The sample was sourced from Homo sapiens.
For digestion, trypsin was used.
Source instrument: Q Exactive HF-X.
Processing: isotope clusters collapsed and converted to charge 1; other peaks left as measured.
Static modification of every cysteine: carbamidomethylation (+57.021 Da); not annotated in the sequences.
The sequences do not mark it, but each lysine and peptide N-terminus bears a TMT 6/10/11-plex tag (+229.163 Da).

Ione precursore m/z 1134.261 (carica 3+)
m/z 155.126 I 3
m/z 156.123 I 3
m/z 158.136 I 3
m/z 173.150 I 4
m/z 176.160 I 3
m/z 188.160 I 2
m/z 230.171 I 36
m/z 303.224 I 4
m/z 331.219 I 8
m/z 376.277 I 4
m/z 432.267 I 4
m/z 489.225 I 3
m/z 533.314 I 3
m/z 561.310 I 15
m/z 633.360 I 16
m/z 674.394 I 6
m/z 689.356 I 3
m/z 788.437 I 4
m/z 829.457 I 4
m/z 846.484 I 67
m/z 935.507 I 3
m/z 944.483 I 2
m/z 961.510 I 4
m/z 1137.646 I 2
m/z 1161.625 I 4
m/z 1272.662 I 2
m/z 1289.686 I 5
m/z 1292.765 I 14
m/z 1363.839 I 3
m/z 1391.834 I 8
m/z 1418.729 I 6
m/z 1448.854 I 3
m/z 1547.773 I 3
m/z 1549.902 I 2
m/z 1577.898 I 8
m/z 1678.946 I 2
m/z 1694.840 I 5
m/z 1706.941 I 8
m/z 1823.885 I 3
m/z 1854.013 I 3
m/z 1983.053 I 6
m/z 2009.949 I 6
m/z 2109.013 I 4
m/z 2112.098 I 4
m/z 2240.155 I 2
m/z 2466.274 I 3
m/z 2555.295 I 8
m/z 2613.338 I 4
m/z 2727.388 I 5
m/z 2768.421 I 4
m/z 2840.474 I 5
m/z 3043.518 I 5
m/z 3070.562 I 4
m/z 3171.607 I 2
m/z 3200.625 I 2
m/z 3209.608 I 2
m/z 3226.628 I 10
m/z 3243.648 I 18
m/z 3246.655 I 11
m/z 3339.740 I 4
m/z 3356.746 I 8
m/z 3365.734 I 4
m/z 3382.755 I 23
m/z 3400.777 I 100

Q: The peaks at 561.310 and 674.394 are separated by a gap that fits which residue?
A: They sit 113.084 apart, and that matches leucine or isoleucine (L/I) (residue mass 113.084).

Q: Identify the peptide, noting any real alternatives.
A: TTEINFKVGEEFEEQTVDGRPCK
Assignment confidence: near certain

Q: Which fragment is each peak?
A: 230.171 (tag ion) | 303.224 (a1) | 331.219 (b1) | 376.277 (y1) | 432.267 (b2) | 533.314 (a3) | 561.310 (b3) | 633.360 (y3) | 674.394 (b4) | 788.437 (b5) | 829.457 (y5-NH3) | 846.484 (y5) | 935.507 (b6) | 944.483 (y6-NH3) | 961.510 (y6) | 1161.625 (y8) | 1272.662 (y9-NH3) | 1289.686 (y9) | 1292.765 (b7) | 1363.839 (a8) | 1391.834 (b8) | 1418.729 (y10) | 1448.854 (b9) | 1547.773 (y11) | 1549.902 (a10) | 1577.898 (b10) | 1678.946 (a11) | 1694.840 (y12) | 1706.941 (b11) | 1823.885 (y13) | 1854.013 (b12) | 1983.053 (b13) | 2009.949 (y15) | 2109.013 (y16) | 2112.098 (b14) | 2240.155 (b15) | 2466.274 (y17) | 2555.295 (b18) | 2613.338 (y18) | 2727.388 (y19) | 2768.421 (b20) | 2840.474 (y20) | 3070.562 (y22) | 3400.777 (parent)

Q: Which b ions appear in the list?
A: b1, b2, b3, b4, b5, b6, b7, b8, b9, b10, b11, b12, b13, b14, b15, b18 and b20.